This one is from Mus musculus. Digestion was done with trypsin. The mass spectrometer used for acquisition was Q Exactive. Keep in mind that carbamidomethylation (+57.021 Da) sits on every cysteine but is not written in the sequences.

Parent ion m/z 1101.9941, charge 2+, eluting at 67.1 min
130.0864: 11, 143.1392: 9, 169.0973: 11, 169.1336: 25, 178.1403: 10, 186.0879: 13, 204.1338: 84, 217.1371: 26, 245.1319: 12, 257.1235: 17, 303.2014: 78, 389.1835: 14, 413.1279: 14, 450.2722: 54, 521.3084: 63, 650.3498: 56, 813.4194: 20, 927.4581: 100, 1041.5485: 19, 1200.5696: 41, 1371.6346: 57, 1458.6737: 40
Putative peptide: none found
Observed mass: 2201.974 Da